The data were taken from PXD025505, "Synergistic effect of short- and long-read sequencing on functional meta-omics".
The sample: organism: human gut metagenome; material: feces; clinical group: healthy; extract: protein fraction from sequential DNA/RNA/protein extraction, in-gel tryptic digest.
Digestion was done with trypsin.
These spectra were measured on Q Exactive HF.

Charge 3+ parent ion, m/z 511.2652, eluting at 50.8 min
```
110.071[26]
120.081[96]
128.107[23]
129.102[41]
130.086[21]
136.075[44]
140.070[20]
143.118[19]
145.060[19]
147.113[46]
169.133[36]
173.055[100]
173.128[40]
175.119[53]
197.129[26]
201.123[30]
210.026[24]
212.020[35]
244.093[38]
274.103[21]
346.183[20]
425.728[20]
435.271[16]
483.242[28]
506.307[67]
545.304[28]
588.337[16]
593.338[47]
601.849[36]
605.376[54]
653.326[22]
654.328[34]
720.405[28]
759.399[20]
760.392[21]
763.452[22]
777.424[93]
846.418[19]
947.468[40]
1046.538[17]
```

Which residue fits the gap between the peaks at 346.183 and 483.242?
The distance between the peaks is 137.059, which fits the residue mass of histidine (H), 137.059.

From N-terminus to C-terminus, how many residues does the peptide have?
Peptide length = 15 residues.

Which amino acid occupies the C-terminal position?
Arginine (R)

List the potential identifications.
  VTGDIVTSYIHGGGR: 99%

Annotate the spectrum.
175.119 (y1), 136.075 (imm. Y), 947.468 (y9), 173.128 (a2), 201.123 (b2), 483.242 (y5), 110.071 (imm. H), 274.103 (int TGD), 346.183 (y4), 846.418 (y8), 1046.538 (y10)

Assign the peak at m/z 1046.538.
m/z 1046.538 corresponds to y10, i.e. the last 10 residues (VTSYIHGGGR), charge 1+.

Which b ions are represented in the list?
b2.

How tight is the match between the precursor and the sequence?
Error in ppm: -3.4 (calculated m/z 511.2670).